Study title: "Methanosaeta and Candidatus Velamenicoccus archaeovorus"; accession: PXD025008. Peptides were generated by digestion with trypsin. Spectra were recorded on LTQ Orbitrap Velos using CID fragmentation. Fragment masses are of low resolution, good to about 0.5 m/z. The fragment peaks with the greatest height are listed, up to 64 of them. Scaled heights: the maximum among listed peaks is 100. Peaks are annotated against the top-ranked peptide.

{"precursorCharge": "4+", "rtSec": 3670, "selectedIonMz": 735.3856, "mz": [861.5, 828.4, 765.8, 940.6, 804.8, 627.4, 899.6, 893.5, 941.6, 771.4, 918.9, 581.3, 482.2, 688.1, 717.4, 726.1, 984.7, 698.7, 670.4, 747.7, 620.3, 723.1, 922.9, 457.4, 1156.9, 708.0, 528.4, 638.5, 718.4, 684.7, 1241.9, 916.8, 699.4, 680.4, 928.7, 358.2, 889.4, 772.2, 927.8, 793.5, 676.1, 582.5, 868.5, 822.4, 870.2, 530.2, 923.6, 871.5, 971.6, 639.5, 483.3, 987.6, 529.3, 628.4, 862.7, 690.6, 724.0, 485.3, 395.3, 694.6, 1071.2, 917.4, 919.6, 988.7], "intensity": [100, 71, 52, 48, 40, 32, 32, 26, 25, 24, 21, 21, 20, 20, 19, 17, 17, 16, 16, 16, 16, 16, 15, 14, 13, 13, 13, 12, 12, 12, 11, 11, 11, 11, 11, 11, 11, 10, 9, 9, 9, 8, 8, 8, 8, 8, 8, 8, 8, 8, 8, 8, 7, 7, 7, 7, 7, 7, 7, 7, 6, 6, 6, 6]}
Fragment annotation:
y(3) +NPK 358.2
y(4) +V 457.4
y(5) +A 528.4
y(6) +V 627.4
y(7) +A 698.7
y(10) +GDT 971.6
y(26)+++ 899.6
b(9) 868.5
b(14)++ 699.4
b(15)++ +P 747.7
b(19)++ 984.7
b(23)++ 1156.9
b(25)++ +VA 1241.9
y(7)-H2O 680.4
y(6) 13C 628.4
ID: TAAPEDGIIVATTRPETMLGDTAVAVNPK (confidence 90%)
Modified residues: none | Calculated monoisotopic mass: 2937.5117 Da | Intensity explained: 21% | Backbone bonds with an ion: 10 of 28 | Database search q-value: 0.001 | Precursor neutral mass: 2937.513 Da